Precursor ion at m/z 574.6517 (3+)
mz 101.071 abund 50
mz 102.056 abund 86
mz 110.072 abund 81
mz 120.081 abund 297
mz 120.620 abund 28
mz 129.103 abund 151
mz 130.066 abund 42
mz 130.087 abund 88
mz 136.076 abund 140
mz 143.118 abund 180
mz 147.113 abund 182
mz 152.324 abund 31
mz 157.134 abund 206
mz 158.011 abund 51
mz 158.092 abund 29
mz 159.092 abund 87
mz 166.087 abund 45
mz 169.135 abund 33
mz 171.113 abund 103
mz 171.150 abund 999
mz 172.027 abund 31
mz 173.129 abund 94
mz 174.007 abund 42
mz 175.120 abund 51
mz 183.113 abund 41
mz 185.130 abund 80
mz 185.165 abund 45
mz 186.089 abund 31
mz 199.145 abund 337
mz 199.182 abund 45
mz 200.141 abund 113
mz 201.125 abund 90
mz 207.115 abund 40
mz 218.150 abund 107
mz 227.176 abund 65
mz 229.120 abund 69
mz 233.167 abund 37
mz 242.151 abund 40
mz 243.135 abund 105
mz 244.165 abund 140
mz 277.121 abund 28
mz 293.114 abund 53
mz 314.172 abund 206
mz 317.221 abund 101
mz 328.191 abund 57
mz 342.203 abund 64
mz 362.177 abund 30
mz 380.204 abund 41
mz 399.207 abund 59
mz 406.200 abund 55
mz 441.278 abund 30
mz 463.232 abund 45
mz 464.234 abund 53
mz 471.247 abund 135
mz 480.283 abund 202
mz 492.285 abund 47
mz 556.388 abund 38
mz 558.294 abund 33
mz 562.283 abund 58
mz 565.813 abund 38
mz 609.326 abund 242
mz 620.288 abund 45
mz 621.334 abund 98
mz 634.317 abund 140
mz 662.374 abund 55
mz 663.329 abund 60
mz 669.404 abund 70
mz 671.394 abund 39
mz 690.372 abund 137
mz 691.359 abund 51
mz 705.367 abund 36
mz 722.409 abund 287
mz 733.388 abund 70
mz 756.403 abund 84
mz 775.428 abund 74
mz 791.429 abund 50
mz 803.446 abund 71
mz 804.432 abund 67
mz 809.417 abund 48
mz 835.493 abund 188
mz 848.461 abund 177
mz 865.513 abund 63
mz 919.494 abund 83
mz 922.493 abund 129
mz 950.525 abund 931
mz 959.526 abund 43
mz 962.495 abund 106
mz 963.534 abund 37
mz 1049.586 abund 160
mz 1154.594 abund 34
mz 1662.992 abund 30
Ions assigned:
147.113	y1 +K
244.165	y2 +P
492.285	y4 +TF
621.334	y5 +E
791.429	y7 +GL
848.461	y8 +G
919.494	y9 +A
690.372	b6
803.446	b7 +L
129.103	y1-H2O
130.087	y1-NH3
662.374	a6
102.056	imm E
120.081	imm F
136.076	imm Y
Best match: KYPMLGLAGGLETFPK (almost certain)
Mods: none
Molecular formula: C81H128N18O21S
Precursor mass error: +6.4 ppm
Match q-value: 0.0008

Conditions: This sample is of Saccharomyces cerevisiae origin. Sample details: material: mitochondria; genotype: wild type; method: Orbitrap Exploris 480, DDA positive mode. Proteins were proteolysed with trypsin. Acquired with HCD fragmentation.